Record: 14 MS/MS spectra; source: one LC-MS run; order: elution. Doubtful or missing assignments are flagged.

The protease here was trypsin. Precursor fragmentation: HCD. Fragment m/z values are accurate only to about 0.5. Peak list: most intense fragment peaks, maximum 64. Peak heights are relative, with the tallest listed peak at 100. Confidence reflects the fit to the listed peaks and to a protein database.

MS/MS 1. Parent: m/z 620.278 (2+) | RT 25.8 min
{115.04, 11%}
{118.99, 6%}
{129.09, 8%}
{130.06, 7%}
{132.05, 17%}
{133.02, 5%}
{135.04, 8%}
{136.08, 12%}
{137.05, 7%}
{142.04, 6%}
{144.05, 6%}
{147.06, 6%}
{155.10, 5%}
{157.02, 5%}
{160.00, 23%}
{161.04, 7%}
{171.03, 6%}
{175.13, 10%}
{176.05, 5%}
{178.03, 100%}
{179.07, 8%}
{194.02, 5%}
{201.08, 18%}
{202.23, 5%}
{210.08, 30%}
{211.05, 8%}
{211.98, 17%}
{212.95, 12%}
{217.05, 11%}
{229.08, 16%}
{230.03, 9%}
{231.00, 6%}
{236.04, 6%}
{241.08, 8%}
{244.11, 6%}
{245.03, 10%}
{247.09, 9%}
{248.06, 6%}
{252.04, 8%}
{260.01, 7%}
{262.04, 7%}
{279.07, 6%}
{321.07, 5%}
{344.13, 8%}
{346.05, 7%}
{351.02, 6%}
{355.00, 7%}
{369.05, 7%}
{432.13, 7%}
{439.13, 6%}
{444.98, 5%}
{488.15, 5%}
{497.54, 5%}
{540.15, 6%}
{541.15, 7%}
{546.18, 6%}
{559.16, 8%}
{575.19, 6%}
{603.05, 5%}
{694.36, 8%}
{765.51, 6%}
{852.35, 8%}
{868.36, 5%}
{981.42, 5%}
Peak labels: 175.13 [y1 +R] | 432.13 [y4 +AGE] | 694.36 [y6 +YV] | 765.51 [y7 +A] | 852.35 [y8 +S] | 981.42 [y9 +E] | 546.18 [b5] | 157.02 [y1-H2O] | 344.13 [y3-NH3] | 241.08 [b2-H2O] | 136.08 [Imm-Y]
Candidate: EEESAYVAGER
Certainty: 90%
Calculated mass: 1238.5415 Da; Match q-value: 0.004; Peptide ends: one end was not made by the enzyme

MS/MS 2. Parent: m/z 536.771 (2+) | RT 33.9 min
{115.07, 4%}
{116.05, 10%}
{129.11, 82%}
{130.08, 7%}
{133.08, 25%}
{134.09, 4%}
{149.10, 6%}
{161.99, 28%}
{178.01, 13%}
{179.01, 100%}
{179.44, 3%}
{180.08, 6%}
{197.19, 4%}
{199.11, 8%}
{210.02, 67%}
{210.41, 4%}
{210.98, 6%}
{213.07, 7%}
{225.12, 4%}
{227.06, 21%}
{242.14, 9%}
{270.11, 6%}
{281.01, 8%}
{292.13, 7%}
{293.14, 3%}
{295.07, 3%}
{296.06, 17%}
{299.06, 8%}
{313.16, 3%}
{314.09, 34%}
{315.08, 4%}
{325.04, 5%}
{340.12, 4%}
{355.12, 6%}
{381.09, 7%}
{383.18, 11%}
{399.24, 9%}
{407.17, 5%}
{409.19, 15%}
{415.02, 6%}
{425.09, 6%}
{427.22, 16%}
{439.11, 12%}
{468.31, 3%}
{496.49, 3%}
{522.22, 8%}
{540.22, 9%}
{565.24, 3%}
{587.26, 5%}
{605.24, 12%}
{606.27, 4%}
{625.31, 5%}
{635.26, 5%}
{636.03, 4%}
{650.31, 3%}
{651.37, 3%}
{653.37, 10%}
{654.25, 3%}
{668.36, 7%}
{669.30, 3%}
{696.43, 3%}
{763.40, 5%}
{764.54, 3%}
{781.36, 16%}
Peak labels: 179.01 [y1 +C[+57.0215]] | 292.13 [y2 +L] | 605.24 [y5 +PDT] | 242.14 [b2 +LK] | 468.31 [b4 +PE] | 565.24 [b5 +P] | 781.36 [b7 +DT] | 587.26 [y5-H2O] | 225.12 [b2-NH3] | 763.40 [b7-H2O] | 606.27 [y5 isotope]
Candidate: LKPEPDTLC[+57.0215]
Certainty: 98%
Calculated mass: 1071.5270 Da; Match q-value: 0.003; Peptide ends: one end was not made by the enzyme

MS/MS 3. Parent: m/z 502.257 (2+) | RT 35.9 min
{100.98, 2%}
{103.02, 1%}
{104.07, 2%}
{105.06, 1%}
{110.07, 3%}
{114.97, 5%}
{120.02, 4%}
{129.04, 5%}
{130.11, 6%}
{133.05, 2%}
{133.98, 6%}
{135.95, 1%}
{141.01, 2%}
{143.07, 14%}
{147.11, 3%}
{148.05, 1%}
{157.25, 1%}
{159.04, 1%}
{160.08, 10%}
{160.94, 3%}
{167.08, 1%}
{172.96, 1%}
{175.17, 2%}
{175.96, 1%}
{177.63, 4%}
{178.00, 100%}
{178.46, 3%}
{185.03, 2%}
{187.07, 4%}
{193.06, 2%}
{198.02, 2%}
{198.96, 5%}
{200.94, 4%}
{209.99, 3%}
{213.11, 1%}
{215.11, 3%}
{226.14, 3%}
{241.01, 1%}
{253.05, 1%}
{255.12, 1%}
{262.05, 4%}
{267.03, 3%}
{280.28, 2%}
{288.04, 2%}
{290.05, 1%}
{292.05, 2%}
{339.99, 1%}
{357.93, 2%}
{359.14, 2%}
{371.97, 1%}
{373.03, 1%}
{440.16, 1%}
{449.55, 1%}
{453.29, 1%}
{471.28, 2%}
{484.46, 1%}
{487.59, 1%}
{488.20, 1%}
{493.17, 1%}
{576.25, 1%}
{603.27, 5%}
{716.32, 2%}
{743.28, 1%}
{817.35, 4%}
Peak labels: 603.27 [y5] | 817.35 [y7 +TL] | 187.07 [b2 +GE]
Candidate: GETLDEAIR
Certainty: 90%
Calculated mass: 1002.4982 Da; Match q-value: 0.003; Peptide ends: one end was not made by the enzyme

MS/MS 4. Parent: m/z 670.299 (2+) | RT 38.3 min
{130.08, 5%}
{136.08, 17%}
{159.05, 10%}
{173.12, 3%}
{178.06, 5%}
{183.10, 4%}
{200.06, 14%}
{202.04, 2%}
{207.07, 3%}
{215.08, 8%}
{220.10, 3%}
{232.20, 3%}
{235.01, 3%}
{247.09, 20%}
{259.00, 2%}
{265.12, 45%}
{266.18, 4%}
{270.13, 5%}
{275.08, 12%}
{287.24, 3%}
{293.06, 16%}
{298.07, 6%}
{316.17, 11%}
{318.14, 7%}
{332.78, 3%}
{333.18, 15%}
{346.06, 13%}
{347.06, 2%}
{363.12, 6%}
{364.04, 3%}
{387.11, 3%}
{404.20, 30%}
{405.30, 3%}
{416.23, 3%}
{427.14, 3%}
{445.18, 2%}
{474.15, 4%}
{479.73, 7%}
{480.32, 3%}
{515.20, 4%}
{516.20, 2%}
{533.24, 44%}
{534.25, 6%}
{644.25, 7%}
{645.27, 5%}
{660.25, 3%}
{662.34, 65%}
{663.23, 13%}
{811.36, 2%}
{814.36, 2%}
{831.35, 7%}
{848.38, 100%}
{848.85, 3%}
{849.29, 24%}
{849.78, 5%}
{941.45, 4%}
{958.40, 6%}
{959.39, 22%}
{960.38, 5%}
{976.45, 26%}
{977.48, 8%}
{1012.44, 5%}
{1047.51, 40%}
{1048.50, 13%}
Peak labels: none made
Candidate: not identified

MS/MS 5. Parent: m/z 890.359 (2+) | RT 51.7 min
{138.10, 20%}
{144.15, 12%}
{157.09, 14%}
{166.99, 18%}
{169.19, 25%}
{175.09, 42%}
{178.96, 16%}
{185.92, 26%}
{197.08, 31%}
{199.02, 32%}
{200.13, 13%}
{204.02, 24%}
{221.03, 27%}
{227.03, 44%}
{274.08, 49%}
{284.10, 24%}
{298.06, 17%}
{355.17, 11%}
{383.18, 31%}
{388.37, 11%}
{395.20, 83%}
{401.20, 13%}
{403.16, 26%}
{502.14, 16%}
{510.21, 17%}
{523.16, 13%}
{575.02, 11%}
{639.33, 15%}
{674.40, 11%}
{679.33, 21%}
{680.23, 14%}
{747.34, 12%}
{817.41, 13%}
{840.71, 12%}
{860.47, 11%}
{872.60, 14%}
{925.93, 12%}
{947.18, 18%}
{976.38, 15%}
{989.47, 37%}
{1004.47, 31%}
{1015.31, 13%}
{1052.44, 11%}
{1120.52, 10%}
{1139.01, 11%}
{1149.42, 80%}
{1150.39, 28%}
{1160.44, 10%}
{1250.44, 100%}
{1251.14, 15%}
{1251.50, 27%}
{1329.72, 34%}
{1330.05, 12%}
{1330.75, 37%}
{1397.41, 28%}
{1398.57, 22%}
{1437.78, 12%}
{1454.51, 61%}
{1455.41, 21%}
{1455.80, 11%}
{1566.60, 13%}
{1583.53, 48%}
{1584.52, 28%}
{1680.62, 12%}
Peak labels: 175.09 [y1 +R] | 395.20 [y3 +GY] | 510.21 [y4 +D] | 817.41 [y6 +C[+57.0215]F] | 989.47 [y7 +D[+57.0215]] | 1149.42 [y8 +C[+57.0215]] | 1250.44 [y9 +T] | 1397.41 [y10 +F] | 1454.51 [y11 +G] | 1583.53 [y12 +E] | 1680.62 [y13 +P] | 840.71 [y13 2+] | 197.08 [b2 +VP] | 383.18 [b4 +EG] | 157.09 [y1-H2O] | 639.33 [y5-H2O] | 1566.60 [y12-NH3] | 169.19 [a2] | 298.06 [a3] | 355.17 [a4] | 1150.39 [y8 isotope] | 1398.57 [y10 isotope] | 1455.41 [y11 isotope] | 1584.52 [y12 isotope]
Candidate: VPEGFTC[+57.0215]D[+57.0215]C[+57.0215]FDGYR
Certainty: 90%
Calculated mass: 1778.7029 Da; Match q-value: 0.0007

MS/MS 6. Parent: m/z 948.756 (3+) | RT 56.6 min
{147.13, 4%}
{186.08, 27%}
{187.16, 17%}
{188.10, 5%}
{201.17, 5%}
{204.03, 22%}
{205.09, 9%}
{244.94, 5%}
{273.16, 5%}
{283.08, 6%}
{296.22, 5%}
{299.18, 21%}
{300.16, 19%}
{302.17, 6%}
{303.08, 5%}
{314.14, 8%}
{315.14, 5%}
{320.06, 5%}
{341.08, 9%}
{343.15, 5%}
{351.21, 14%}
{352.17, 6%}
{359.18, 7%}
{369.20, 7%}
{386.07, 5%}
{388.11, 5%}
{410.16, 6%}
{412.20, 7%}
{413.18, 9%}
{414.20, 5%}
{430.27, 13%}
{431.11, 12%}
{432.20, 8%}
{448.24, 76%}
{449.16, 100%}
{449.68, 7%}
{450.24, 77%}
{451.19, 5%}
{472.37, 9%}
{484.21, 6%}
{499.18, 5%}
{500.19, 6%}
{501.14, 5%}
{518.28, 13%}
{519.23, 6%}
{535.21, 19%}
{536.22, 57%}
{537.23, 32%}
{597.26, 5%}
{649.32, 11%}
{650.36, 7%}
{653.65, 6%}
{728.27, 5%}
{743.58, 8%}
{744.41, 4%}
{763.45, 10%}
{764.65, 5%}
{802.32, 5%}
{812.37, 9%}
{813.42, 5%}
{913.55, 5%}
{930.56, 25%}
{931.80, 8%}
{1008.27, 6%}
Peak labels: 147.13 [y2 +AG] | 204.03 [y3 +G] | 812.37 [b14 2+] | 913.55 [b16 2+ +SD] | 186.08 [y3-H2O] | 763.45 [y23 3+ or b7-NH3]
Candidate: QPEAEPQQEEKEEASDREVSGGGNGGAG selected as M+2
Certainty: 55%
Other contenders: another sequence or form, probability 45%

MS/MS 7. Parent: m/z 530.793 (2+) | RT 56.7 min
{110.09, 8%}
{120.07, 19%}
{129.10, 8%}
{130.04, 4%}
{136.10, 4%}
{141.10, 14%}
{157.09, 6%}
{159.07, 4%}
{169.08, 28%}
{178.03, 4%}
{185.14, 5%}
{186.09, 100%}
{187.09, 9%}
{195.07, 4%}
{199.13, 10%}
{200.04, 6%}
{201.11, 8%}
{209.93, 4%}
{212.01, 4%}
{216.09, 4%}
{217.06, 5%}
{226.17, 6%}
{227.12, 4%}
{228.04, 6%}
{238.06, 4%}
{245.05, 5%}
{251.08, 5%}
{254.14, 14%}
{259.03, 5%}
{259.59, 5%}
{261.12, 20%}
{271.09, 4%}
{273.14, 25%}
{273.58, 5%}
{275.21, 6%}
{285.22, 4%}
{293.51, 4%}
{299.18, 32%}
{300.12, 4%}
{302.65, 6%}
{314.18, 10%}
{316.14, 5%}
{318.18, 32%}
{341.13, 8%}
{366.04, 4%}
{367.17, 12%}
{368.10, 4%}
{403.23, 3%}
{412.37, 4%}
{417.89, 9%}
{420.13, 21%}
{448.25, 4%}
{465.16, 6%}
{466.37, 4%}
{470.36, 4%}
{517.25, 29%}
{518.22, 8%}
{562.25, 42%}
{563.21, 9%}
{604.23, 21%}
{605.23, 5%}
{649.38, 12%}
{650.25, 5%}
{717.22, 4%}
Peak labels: 261.12 [y2 +KN] | 318.18 [y3 +G] | 465.16 [y4 +F] | 562.25 [y5 +P] | 649.38 [y6 +S] | 186.09 [b2 +AN] | 299.18 [b3 +L] | 412.37 [b4 +L] | 448.25 [y4-NH3] | 169.08 [b2-NH3] | 271.09 [a3] | 120.07 [Imm-F] | 563.21 [y5 isotope] | 650.25 [y6 isotope]
Candidate: ANLLSPFGKN
Certainty: 99%
Calculated mass: 1059.5713 Da; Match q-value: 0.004; Peptide ends: one end was not made by the enzyme

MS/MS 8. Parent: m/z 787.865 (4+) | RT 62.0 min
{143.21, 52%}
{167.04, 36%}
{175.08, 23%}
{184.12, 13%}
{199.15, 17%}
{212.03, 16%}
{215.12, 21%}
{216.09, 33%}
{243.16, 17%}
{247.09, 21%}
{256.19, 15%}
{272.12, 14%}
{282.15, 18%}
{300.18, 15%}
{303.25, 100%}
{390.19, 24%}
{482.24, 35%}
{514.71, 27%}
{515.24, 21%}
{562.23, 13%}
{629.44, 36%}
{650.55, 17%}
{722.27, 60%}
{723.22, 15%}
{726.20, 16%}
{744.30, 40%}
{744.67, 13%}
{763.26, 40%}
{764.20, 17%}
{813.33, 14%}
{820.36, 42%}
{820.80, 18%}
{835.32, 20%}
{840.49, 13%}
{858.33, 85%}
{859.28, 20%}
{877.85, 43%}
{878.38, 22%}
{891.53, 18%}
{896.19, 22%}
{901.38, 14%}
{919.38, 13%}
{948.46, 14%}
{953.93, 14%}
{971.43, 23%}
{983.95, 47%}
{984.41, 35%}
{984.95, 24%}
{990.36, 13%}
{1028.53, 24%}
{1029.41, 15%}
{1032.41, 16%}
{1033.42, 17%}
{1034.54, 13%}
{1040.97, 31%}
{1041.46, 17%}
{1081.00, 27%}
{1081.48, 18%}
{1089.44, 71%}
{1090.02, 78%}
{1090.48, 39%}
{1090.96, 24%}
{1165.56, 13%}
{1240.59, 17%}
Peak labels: 175.08 [y1 +R] | 390.19 [y3 +NT] | 562.23 [y5 +GD] | 722.27 [y6 +C[+57.0215]] | 835.32 [y7 +L] | 948.46 [y8 +L] | 1240.59 [y10 +YE] | 820.36 [y13 2+ +RKD] | 877.85 [y14 2+ +D] | 983.95 [y16 2+ +PD] | 1040.97 [y17 2+ +N] | 1089.44 [y18 2+ +P] | 282.15 [b2 +H[+57.0215]S] | 482.24 [b4 +TV] | 744.30 [b6 +FD] | 858.33 [b7 +N] | 971.43 [b8 +L] | 1165.56 [b10-NH3] | 167.04 [a1] | 723.22 [y6 isotope] | 859.28 [b7 isotope]
Candidate: H[+57.0215]STVFDNLPNPDDRKDYELLC[+57.0215]GDNTR
Certainty: 55%
Other contenders: [+57.0215]-HSTVFDNLPNPDDRKDYELLC[+57.0215]GDNTR, probability 15%; another sequence or form, probability 30%
Too few site-determining ions to place the modification firmly.

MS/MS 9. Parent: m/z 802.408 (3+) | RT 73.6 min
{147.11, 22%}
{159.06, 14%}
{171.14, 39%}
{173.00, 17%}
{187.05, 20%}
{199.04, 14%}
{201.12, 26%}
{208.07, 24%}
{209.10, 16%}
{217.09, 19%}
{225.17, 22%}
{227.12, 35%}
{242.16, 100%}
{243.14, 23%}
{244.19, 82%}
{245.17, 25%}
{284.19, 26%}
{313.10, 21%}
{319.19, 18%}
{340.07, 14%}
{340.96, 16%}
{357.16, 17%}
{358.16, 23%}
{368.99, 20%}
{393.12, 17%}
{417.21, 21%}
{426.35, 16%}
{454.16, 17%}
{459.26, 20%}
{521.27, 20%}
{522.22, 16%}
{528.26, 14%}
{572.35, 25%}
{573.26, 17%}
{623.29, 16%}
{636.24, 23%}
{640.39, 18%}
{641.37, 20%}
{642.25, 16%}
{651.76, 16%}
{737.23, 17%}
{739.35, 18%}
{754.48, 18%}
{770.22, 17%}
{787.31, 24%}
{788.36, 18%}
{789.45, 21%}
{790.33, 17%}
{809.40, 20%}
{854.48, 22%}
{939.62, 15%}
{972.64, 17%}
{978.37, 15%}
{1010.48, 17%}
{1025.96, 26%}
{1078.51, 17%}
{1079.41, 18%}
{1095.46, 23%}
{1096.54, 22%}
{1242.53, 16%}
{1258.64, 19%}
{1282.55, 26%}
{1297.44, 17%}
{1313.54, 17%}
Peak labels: 147.11 [y1 +K] | 244.19 [y2 +P] | 358.16 [y3 +N] | 521.27 [y4 +Y] | 636.24 [y5 +D] | 978.37 [y8 +TQI] | 1079.41 [y9 +T] | 1242.53 [y10 +Y] | 1313.54 [y11 +A] | 1025.96 [y17 2+] | 242.16 [b2 +LQ] | 227.12 [y2-NH3 or b4 2+]
Candidate: LQLPFLNEHAYTTQIDYNPK
Certainty: 99%
Calculated mass: 2404.2063 Da; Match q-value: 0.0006

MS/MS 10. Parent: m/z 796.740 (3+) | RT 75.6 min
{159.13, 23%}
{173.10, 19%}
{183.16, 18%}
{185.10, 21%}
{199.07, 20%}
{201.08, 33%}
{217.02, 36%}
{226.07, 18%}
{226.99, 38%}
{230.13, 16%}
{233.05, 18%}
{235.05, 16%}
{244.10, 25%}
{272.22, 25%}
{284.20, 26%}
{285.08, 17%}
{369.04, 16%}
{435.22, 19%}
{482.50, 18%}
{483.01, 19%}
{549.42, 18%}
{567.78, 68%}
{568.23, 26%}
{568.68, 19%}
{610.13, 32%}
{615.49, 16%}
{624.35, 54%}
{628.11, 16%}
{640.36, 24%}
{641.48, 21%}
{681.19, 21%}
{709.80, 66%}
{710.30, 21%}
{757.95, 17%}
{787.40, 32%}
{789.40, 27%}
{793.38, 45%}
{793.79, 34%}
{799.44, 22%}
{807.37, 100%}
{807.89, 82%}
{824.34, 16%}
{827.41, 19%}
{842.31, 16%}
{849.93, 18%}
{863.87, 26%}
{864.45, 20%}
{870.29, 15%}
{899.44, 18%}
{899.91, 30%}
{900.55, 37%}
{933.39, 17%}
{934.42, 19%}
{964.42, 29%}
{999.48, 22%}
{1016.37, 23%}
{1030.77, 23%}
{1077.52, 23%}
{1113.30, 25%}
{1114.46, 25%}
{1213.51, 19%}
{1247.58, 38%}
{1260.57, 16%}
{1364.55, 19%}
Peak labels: 235.05 [y2 +DT] | 827.41 [b7] | 964.42 [b8 +H] | 483.01 [b8 2+] | 567.78 [b10 2+ +LG] | 1247.58 [b11 +I] | 624.35 [b11 2+] | 709.80 [b13 2+ +LG] | 757.95 [b14 2+ +P] | 807.37 [b15 2+ +V] | 863.87 [b16 2+ +I] | 899.91 [b17 2+ +A] | 999.48 [b19 2+ +AE] | 615.49 [b11-H2O 2+] | 681.19 [b12 2+ or b6-NH3] | 1077.52 [b9 or b21 2+]
Candidate: ERGPEEEHLGILGPVIAAEVGDT
Certainty: 99%
Calculated mass: 2387.1969 Da; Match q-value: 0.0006; Peptide ends: one end was not made by the enzyme

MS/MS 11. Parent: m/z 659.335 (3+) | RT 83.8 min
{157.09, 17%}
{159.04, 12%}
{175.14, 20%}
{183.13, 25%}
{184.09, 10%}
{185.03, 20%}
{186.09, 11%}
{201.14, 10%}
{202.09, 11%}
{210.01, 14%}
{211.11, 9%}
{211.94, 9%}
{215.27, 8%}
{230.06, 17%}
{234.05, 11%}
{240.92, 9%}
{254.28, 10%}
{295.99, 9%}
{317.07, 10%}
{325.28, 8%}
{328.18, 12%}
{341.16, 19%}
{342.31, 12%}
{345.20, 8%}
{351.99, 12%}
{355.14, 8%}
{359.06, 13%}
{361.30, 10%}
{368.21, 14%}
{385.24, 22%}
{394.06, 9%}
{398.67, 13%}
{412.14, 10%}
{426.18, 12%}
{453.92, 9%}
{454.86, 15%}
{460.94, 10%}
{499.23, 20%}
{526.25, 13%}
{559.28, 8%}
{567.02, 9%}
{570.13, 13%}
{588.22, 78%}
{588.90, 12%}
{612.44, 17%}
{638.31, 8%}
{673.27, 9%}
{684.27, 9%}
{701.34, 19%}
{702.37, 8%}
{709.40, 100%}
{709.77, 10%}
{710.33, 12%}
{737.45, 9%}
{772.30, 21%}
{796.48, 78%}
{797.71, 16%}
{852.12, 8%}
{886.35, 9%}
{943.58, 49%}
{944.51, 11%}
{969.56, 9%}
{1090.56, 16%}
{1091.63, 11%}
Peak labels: 175.14 [y1 +R] | 385.24 [y3 +PI] | 499.23 [y4 +N] | 612.44 [y5 +L] | 709.40 [y6 +P] | 796.48 [y7 +S] | 943.58 [y8 +F] | 1090.56 [y9 +F] | 638.31 [y11 2+ +AN] | 230.06 [b2 +[+57.0215]-AT] | 359.06 [b3 +E] | 588.22 [b5 +ND] | 701.34 [b6 +I] | 772.30 [b7 +A] | 886.35 [b8 +N] | 157.09 [y1-H2O] | 368.21 [y3-NH3] | 341.16 [b3-H2O] | 684.27 [b6-NH3] | 202.09 [a2] | 673.27 [a6] | 702.37 [b6 isotope] | 944.51 [y8 isotope] | 1091.63 [y9 isotope]
Candidate: [+57.0215]-ATENDIANFFSPLNPIR
Certainty: 75%
Other contenders: another sequence or form, probability 25%

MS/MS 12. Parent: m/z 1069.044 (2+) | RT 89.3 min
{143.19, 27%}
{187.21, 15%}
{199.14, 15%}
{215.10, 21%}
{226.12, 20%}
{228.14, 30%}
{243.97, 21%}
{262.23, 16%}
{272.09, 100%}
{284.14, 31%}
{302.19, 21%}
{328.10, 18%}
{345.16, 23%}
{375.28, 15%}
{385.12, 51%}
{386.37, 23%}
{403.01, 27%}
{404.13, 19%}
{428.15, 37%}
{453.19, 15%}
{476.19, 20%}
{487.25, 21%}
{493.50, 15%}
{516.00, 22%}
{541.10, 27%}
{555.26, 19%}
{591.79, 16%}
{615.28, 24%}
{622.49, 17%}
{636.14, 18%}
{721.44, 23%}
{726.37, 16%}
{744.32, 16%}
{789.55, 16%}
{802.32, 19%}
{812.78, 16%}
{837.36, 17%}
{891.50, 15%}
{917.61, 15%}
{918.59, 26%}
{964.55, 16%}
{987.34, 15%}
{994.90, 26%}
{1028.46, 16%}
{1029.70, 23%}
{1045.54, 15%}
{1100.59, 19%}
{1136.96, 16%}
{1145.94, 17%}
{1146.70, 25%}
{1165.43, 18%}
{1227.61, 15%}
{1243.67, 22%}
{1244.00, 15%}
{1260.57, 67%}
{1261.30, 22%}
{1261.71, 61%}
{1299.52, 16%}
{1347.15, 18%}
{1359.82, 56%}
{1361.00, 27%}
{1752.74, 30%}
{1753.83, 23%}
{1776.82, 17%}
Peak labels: 262.23 [y2 +SR] | 375.28 [y3 +L] | 476.19 [y4 +T] | 789.55 [y7 +SLL] | 917.61 [y9 +GA] | 1045.54 [y10 +Q] | 1146.70 [y11 +T] | 1260.57 [y12 +N] | 1359.82 [y13 +V] | 1752.74 [y16 +DDY] | 272.09 [b2 +[+43.0058]-DL] | 385.12 [b3 +L] | 615.28 [b5 +DD] | 1028.46 [y10-NH3] | 1243.67 [y12-NH3] | 243.97 [a2 or y2-H2O] | 1361.00 [y13 isotope] | 1753.83 [y16 isotope]
Candidate: [+43.0058]-DLLDDYVNTQGASLLTLSR
Certainty: 85%
Other contenders: another sequence or form, probability 15%
Calculated mass: 2136.0699 Da; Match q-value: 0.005

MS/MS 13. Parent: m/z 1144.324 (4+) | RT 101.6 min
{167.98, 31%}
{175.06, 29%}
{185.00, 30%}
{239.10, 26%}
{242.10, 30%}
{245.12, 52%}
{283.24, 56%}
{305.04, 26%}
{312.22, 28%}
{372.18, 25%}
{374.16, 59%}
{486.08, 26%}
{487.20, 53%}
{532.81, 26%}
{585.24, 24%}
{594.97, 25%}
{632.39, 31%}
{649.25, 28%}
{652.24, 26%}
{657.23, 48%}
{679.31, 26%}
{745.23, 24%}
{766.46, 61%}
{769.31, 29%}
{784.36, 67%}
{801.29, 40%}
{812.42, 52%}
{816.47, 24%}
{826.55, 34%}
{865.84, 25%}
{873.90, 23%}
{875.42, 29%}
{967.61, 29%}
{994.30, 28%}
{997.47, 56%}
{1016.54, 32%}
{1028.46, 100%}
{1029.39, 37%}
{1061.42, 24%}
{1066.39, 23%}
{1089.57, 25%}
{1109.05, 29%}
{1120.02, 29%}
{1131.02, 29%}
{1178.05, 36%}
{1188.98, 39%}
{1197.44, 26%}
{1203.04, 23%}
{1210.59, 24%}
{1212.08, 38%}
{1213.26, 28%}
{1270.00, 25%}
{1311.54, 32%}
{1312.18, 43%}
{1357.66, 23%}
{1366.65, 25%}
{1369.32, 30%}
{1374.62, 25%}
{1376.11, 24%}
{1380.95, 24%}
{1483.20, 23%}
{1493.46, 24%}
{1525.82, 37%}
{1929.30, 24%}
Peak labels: 175.06 [y1 +R] | 1061.42 [y27 3+] | 1270.00 [b23 2+] | 1525.82 [y26-H2O 2+] | 967.61 [a9]
Candidate: AVRAARPC[+57.0215]LLALVLC[+57.0215]SC[+57.0215]WGALAEVAPRPSNGC[+57.0215]PSRC[+57.0215]LC[+57.0215]FR selected as M+2
Certainty: 50%
Other contenders: another sequence or form, probability 50%

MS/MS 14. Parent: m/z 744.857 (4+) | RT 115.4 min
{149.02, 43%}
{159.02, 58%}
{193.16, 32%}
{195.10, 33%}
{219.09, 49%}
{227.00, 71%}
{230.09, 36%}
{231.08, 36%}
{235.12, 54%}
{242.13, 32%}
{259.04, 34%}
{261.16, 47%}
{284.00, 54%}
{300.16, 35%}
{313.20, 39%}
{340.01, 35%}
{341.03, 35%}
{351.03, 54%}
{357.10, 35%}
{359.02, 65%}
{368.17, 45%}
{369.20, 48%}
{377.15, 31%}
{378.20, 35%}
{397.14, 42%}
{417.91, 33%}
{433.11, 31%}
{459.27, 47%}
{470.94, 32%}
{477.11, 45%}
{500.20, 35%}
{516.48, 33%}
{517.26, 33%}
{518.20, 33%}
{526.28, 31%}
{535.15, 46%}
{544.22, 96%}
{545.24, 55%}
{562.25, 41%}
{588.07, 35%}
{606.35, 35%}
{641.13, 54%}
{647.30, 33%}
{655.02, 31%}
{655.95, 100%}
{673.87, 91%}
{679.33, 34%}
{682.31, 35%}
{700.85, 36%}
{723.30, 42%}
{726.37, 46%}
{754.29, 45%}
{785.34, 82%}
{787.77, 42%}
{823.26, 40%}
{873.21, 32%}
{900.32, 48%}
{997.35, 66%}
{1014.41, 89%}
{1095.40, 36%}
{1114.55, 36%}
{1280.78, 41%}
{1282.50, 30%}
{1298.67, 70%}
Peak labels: 357.10 [y3 +PLK] | 588.07 [y5 +AC[+57.0215]] | 227.00 [b2 +PE] | 159.02 [Imm-W]
Candidate: PELIMAIEDC[+57.0215]EYSFLWFTAAAC[+57.0215]PLK selected as M+1
Certainty: 35%
Other contenders: another sequence or form, probability 65%